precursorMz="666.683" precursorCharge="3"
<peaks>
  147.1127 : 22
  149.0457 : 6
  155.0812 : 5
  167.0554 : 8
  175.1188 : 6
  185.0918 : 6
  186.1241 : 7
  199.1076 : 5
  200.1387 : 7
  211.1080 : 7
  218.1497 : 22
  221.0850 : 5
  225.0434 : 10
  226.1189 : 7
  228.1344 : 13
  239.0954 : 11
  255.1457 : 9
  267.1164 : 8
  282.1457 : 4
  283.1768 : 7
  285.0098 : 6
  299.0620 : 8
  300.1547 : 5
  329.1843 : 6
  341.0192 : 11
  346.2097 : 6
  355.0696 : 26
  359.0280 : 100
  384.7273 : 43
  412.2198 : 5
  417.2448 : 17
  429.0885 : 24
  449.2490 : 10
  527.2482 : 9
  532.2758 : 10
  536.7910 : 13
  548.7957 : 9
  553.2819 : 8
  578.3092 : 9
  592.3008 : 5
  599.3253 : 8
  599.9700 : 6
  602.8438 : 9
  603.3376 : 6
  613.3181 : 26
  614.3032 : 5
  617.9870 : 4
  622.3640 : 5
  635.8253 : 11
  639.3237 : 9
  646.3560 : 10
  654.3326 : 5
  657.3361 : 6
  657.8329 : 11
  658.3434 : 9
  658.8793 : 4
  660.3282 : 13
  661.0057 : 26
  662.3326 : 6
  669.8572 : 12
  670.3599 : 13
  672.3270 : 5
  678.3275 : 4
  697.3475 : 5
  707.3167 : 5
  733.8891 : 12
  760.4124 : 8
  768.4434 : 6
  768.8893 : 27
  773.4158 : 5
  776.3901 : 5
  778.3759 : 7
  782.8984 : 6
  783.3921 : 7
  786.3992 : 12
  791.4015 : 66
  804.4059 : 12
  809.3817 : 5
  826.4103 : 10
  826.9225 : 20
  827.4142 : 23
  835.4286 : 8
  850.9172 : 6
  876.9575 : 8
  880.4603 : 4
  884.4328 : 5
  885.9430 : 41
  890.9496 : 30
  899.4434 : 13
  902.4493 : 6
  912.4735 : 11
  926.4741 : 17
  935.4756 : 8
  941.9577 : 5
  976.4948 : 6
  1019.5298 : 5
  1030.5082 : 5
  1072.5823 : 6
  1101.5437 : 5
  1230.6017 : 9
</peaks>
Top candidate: RRLVQDEAQELQDAQAK (prob. 0.99)
Mods: none | Calculated mass: 1997.0290 Da | Bonds covered: 11 of 16 | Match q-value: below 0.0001 | Protein: Melanoma-associated antigen B4 (Mageb4, A2A9R3) | Measured neutral mass: 1997.027 Da | Order taken from the database: R1-D6
Annotated peaks: 147.1127 -> y1+, 218.1497 -> y2+, 346.2097 -> y3+, 417.2448 -> y4+, 532.2758 -> y5+, 660.3282 -> y6+, 773.4158 -> y7+, 902.4493 -> y8+, 1030.5082 -> y9+, 1101.5437 -> y10+, 1230.6017 -> y11+, 768.4434 -> b6+, 384.7273 -> b6++, 449.2490 -> b7++, 548.7957 -> b9++, 613.3181 -> b10++, 669.8572 -> b11++, 733.8891 -> b12++, 791.4015 -> b13++, 826.9225 -> b14++, 890.9496 -> b15++, 926.4741 -> b16++, 200.1387 -> y2-H2O+, 329.1843 -> y3-NH3+, 912.4735 -> y16-H2O++, 880.4603 -> b7-NH3+, 782.8984 -> b13-NH3++, 661.0057 -> p-NH3+++, 670.3599 -> b11++ isotope

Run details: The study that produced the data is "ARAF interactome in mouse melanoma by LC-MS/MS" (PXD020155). Species of origin: Mus musculus. Conditions of this sample: strain: NRAS-mutated mouse melanoma cells; material: cultured melanoma cells; medium: HAM F-12 with 10% fetal bovine serum; extract: anti-ARAF immunoprecipitation, on-bead tryptic digest. Digest: trypsin. Peptides were fragmented with HCD and the spectra were recorded on Q Exactive HF-X.